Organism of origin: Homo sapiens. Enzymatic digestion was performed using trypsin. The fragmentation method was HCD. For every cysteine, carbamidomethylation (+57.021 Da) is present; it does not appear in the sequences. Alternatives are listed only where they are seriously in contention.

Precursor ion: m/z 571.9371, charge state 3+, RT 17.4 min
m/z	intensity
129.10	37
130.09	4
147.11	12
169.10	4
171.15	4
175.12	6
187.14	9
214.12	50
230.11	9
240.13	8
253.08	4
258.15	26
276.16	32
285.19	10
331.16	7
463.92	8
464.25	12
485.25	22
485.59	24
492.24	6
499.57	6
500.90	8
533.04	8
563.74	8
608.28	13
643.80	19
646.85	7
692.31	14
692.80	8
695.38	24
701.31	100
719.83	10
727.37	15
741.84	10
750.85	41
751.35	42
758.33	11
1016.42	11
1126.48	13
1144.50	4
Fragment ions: 701.31 is y12^2 | 214.12 is b3 | 751.35 is y13^2 13C | 750.85 is y13^2 | 129.10 is y1-H2O | 276.16 is y2 | 258.15 is y2-H2O | 643.80 is y11^2 | 692.31 is y12-H2O^2 | 608.28 is y10^2 | 147.11 is y1 | 1016.42 is y8 | 758.33 is y6 | 719.83 is b14^2 | 741.84 is y13-H2O^2 | 500.90 is y13^3 | 692.80 is y12-NH3^2 | 492.24 is y4 | 130.09 is y1-NH3 | 1144.50 is y9
Sequence: GGVVN[Deamidated]AAKEEHETDEK
Confidence in the match: firm, 99%
Other possibilities: none
Modifications: deamidation on N5
Precursor mass error: +2.4 ppm
Intensity explained: 69%
Protein: U2 snRNP-associated SURP motif-containing protein (U2SURP, O15042)
Protein's organism: Homo sapiens
Order not shown by the fragments: G1-V3, H11-E12, T13-D14